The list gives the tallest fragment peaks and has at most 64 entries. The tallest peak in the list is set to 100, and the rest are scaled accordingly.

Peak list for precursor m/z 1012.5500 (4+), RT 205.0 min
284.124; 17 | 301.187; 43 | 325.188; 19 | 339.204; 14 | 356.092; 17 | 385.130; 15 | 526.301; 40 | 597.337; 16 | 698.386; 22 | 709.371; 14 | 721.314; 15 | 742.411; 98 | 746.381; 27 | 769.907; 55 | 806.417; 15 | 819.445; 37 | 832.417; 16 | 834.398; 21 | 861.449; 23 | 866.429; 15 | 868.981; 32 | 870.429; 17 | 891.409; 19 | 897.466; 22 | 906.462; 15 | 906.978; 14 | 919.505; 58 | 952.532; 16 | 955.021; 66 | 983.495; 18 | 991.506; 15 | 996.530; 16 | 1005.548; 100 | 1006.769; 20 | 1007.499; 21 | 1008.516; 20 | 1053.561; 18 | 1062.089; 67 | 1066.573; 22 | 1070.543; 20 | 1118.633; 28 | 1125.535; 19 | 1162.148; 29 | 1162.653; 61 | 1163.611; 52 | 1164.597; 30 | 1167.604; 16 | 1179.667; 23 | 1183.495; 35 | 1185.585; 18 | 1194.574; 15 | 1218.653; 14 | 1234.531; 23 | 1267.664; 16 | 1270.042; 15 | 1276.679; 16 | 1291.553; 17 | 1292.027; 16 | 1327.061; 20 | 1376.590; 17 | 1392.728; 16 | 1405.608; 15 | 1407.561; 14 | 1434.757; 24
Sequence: KVGSAADIPINISETDLSLLTATVVPPSGREEPC(cam)LLKR (90%)
Modifications: carbamidomethylation on C34 | Theoretical neutral mass: 4046.1722 Da | Protein match: Filamin-A (FLNA, P21333) | Taxon: Homo sapiens | Neutral mass: 4046.171 Da | Stretches of unproven order: K1-I8, P9-I12, S13-E14, T15-D16, P26-R38
Matched peaks: [(1005.548, "y18^2"), (742.411, "b8"), (1062.089, "y19^2"), (955.021, "y17^2"), (1162.653, "b12-NH3"), (919.505, "y16^2"), (769.907, "y13^2"), (819.445, "y14^2"), (868.981, "y15^2"), (1162.148, "y21^2"), (1118.633, "y20^2"), (1434.757, "y26^2"), (1179.667, "b12"), (698.386, "b14^2"), (897.466, "b18-H2O^2"), (325.188, "internal-PIN"), (996.530, "y18-H2O^2"), (806.417, "b16^2")]

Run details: Sample source (organism): Homo sapiens. Experimental condition: material: saphenous vein tissue; clinical group: varicose vein; extract: 4 M guanidine hydrochloride extract. Note that fragmentation was by HCD.